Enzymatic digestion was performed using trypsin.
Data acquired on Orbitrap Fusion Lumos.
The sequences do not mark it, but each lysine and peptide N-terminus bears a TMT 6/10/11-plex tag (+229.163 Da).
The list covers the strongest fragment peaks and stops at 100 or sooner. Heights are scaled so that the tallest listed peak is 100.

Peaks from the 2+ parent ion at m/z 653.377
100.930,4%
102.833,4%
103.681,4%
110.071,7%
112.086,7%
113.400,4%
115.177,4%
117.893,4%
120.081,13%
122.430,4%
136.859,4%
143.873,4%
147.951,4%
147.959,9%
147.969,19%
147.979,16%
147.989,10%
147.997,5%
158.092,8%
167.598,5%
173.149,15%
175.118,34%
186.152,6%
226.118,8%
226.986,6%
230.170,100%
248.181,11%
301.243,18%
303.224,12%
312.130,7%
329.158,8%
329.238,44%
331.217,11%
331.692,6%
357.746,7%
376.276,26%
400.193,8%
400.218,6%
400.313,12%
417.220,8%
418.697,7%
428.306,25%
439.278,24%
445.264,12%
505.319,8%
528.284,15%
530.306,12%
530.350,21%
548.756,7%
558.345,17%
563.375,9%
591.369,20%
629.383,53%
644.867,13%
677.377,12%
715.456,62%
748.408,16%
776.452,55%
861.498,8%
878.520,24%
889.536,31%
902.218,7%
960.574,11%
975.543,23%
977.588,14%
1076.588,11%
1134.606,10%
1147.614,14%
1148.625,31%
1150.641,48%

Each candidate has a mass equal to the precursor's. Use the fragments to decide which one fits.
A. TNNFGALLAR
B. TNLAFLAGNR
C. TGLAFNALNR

TNLAFLAGNR, labeled B. Number of matched b and y ions: 5 for A, 14 for B and 3 for C.

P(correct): 99%
Fragment annotation: y1 +R (175.118); y4 +AGN (417.220); y5 +L (530.306); y6 +F (677.377); y7 +A (748.408); y8 +L (861.498); y9 +N (975.543); b1 +T (331.217); b2 +N (445.264); b3 +L (558.345); b4 +A (629.383); b5 +F (776.452); b6 +L (889.536); b7 +A (960.574); y1-NH3 (158.092); y3-NH3 (329.158); y4-NH3 (400.193); a1 (303.224); a3 (530.350); parent-NH3++ (644.867); Imm-R-NH3 (112.086); Imm-F (120.081); whole tag (230.170)